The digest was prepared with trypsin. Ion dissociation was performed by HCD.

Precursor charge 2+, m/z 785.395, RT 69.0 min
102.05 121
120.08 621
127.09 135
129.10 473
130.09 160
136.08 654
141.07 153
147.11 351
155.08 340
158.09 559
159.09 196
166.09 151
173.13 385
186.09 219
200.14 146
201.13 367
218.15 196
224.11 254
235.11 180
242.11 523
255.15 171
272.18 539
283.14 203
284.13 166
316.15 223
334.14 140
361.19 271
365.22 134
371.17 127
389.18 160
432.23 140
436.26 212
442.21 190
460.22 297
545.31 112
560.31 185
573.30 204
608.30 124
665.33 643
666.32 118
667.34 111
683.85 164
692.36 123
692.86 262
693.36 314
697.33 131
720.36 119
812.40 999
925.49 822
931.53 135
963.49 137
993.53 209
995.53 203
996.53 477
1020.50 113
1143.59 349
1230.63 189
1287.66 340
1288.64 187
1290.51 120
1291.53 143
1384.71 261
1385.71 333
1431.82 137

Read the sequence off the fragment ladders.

The precursor has m/z 785.395 and charge 2+, which gives a neutral mass of 1568.775 Da.

y series read C-terminus first; origin at water plus a proton (19.018):
y1 147.11: +128.09 = K
y2 218.15: +71.04 = A
y3 365.22: +147.07 = F
y4 436.26: +71.04 = A
y6 608.30: +172.04 = a gap (could be D + G, in either order)
y7 665.33: +57.03 = G
y8 812.40: +147.07 = F
y9 925.49: +113.09 = L/I
y10 996.53: +71.04 = A
y11 1143.59: +147.06 = F
y12 1230.63: +87.04 = S
y13 1287.66: +57.03 = G
y14 1384.71: +97.05 = P
The last y ion falls 185.07 short of MH+, which corresponds to a gap (could be A + N, or G + Q, in either order)

b series read N-terminus first; origin at a proton (1.007):
b2 186.09: +185.08 = a gap (could be A + N, or G + Q, in either order)
b3 283.14: +97.05 = P

Reading, N- to C-terminus: <gap 185.08>PGSFALFG<gap 172.04>AFAK (unresolved stretches are given as masses). L stands for leucine or isoleucine, which have the same mass.

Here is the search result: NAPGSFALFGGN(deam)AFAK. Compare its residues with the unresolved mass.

185.08: NA, 185.080 by calculation
172.04: GN(deam), 172.048 by calculation
Total: 1568.762 Da calculated, 1568.775 Da from the precursor.

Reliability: strong, 95%
Peak identities:
  120.08 F immonium
  127.09 PG-CO internal
  129.10 y1-H2O
  130.09 y1-NH3
  147.11 y1
  155.08 PG internal
  158.09 a2
  186.09 b2
  200.14 y2-H2O
  201.13 y2-NH3
  218.15 y2
  224.11 PGS-H2O internal
  235.11 SF internal
  242.11 PGS internal
  255.15 a3
  283.14 b3
  334.14 N(deam)AF internal
  365.22 y3
  389.18 PGSF internal
  436.26 y4
  460.22 PGSFA internal
  573.30 PGSFAL internal
  608.30 y6
  665.33 y7
  683.85 y14-H2O++
  692.86 y14++
  693.36 y14++ isotope
  812.40 y8
  925.49 y9
  996.53 y10
  1143.59 y11
  1230.63 y12
  1287.66 y13
  1384.71 y14
  1385.71 y14 isotope